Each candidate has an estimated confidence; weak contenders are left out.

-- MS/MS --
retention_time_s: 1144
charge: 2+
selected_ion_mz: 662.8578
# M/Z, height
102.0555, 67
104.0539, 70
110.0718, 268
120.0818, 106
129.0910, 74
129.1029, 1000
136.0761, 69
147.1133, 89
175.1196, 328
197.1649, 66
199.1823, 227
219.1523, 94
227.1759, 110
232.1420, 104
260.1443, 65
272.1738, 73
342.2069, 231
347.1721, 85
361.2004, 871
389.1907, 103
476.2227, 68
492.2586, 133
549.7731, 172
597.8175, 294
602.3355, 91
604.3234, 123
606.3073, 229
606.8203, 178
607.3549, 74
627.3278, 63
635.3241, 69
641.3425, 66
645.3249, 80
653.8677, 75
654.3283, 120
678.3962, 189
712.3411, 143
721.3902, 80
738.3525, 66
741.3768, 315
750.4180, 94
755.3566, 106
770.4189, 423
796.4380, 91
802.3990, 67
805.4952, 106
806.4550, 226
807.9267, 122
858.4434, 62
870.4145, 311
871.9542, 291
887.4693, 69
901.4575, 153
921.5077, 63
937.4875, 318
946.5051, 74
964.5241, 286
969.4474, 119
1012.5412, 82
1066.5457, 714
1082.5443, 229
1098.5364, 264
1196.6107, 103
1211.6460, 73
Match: ILDLEHKDWR (99%)
Modified residues: none
Chemical formula: C60H93N17O17
Monoisotopic mass: 1323.6935 Da
Intensity explained: 37%
Cleavages seen: 9 of 9
Protein: Glyceraldehyde-3-phosphate dehydrogenase (DEACI_2591, A0A8S0X5T8)
Measured neutral mass: 1323.701 Da
Order not fixed by the main ion series: none
Fragment annotation: 102.0555 -> Imm-E; 110.0718 -> Imm-H; 175.1196 -> y1; 199.1823 -> a2; 227.1759 -> b2; 342.2069 -> b3; 361.2004 -> y2; 476.2227 -> y3; 492.2586 -> y7 2+; 549.7731 -> y8 2+; 604.3234 -> y4; 606.3073 -> y9 2+; 721.3902 -> b6; 741.3768 -> y5; 870.4145 -> y6; 946.5051 -> b8-H2O; 964.5241 -> b8; 1098.5364 -> y8
Further peaks fit a co-eluting peptide: MKEMQAYIGVR, charge 2, m/z 663.34; its peaks: 260.1443 -> b2; 607.3549 -> y5; 678.3962 -> y6; 806.4550 -> y7; 1066.5457 -> y9

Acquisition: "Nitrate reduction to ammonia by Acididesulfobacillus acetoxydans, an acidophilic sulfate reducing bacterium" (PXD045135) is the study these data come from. Species sampled: Acididesulfobacillus acetoxydans. Sample details: strain: DSM 29876; material: cells; medium: anoxic basal medium with glycerol and yeast extract; time: mid-exponential phase; treatment: nitrate as electron acceptor (20 mM nitrate). The peptides result from digestion with trypsin. Spectra were acquired by HCD fragmentation; the instrument was Orbitrap Exploris 480.